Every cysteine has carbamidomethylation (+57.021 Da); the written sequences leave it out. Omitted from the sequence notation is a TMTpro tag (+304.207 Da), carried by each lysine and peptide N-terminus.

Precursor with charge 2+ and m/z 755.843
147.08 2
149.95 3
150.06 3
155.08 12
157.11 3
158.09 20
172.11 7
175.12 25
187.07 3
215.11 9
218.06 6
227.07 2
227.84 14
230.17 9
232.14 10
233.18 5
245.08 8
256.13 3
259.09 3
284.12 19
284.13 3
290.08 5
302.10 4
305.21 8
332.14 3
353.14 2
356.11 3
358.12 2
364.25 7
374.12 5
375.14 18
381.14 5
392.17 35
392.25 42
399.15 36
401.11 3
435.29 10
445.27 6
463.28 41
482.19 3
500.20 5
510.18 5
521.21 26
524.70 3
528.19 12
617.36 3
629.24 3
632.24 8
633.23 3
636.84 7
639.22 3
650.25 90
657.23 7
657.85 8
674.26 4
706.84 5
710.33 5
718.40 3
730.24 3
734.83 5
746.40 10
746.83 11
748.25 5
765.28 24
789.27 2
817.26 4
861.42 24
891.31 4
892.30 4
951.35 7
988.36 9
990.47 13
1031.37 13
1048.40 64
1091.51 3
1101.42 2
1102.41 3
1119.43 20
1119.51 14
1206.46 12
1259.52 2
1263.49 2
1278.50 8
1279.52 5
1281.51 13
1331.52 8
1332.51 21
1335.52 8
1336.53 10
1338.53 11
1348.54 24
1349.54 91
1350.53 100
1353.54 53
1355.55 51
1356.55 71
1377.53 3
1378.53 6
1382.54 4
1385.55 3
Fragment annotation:
m/z 175.12: y(1)
m/z 232.14: y(2)
m/z 392.17: y(3)
m/z 521.21: y(4)
m/z 650.25: y(5)
m/z 765.28: y(6)
m/z 951.35: y(8)
m/z 1048.40: y(9)
m/z 524.70: y(9)++
m/z 1119.43: y(10)
m/z 392.25: b(1)
m/z 463.28: b(2)
m/z 617.36: b(4)
m/z 746.40: b(5)
m/z 861.42: b(6)
m/z 990.47: b(7)
m/z 1119.51: b(8)
m/z 157.11: y(1)-H2O
m/z 158.09: y(1)-NH3
m/z 215.11: y(2)-NH3
m/z 375.14: y(3)-NH3
m/z 632.24: y(5)-H2O
m/z 633.23: y(5)-NH3
m/z 748.25: y(6)-NH3
m/z 1031.37: y(9)-NH3
m/z 1101.42: y(10)-H2O
m/z 1102.41: y(10)-NH3
m/z 445.27: b(2)-H2O
m/z 364.25: a(1)
m/z 435.29: a(2)
m/z 718.40: a(5)
m/z 1091.51: a(8)
m/z 746.83: prec-H2O++
m/z 155.08: internal PG
m/z 187.07: internal GE
m/z 218.06: internal CG
m/z 227.07: internal ED-H2O
m/z 245.08: internal ED
m/z 259.09: internal EE
m/z 284.12: internal PGE
m/z 290.08: internal EC
m/z 302.10: internal GED
m/z 356.11: internal EDE-H2O
m/z 374.12: internal EDE
m/z 399.15: internal PGED
m/z 528.19: internal PGEDE
m/z 657.23: internal PGEDEE
m/z 305.21: intact tag
Best hit: SAPGEDEECGR
Probability correct: 99%
PTMs: only the fixed ones; Molecular formula: C53[13C]7H96N16[15N]2O25S; Backbone bonds with an ion: 10 of 10; Protein match: Sortilin (SORT1, Q99523); Taxon: Homo sapiens

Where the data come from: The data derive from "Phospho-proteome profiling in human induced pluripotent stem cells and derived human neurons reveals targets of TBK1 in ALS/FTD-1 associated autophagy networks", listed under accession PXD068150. Organism(s): Homo sapiens. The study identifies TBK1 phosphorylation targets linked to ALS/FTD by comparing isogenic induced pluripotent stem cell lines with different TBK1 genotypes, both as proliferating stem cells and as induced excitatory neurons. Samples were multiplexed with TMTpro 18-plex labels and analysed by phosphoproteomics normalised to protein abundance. Conditions of this sample: method: TMTpro 18-plex, Orbitrap HCD MS2. Proteolysis: trypsin. Peptide fragmentation: HCD.